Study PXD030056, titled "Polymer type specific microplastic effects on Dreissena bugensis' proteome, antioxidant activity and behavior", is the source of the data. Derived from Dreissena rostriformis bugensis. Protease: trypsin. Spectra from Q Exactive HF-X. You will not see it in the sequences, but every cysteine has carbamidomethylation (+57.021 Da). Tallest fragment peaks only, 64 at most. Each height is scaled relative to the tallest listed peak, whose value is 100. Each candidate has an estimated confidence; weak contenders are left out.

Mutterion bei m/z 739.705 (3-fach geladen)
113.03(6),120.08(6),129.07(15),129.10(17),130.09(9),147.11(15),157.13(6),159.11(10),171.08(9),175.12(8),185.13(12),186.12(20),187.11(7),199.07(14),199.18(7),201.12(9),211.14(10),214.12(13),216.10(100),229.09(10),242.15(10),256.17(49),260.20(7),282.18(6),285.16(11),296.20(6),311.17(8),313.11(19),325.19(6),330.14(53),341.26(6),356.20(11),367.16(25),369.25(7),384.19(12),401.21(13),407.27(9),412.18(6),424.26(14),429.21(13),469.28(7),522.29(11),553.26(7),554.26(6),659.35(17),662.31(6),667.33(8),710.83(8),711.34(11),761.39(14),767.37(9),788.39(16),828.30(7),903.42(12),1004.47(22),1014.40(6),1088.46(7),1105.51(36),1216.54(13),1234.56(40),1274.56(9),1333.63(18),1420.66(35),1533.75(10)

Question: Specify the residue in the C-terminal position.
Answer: Lysine, symbol K.

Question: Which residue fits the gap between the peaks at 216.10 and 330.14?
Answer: Subtraction gives 114.04, which matches the residue mass of asparagine (N) (114.04).

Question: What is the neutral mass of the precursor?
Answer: In daltons, 2216.093, from (m/z − 1.00728) × 3.

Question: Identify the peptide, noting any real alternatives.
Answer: TNNVAALLSVETTDEHDFIK, probability 99%

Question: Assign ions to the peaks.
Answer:
| m/z | ion |
|---|---|
| 120.08 | F immonium |
| 129.10 | y1-18 |
| 130.09 | y1-17 |
| 147.11 | y1 |
| 157.13 | int. AL-28 |
| 159.11 | int. SV-28 |
| 185.13 | int. AL |
| 186.12 | int. NV-28 |
| 187.11 | int. SV |
| 199.07 | b2-17 |
| 201.12 | int. LS |
| 214.12 | int. NV |
| 216.10 | b2 |
| 229.09 | int. NN |
| 242.15 | int. VAA |
| 256.17 | int. AAL |
| 260.20 | y2 |
| 285.16 | int. NVA |
| 313.11 | b3-17 |
| 330.14 | b3 |
| 356.20 | int. NVAA |
| 369.25 | int. AALL |
| 401.21 | a4 |
| 407.27 | y3 |
| 412.18 | b4-17 |
| 429.21 | b4 |
| 522.29 | y4 |
| 553.26 | y9^2 |
| 554.26 | b6-17 |
| 659.35 | y5 |
| 710.83 | y12^2 |
| 711.34 | y12^2 13C |
| 767.37 | y13^2 |
| 788.39 | y6 |
| 903.42 | y7 |
| 1004.47 | y8 |
| 1105.51 | y9 |
| 1216.54 | y10-18 |
| 1234.56 | y10 |
| 1333.63 | y11 |
| 1420.66 | y12 |
| 1533.75 | y13 |

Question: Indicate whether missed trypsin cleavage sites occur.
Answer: No missed cleavages.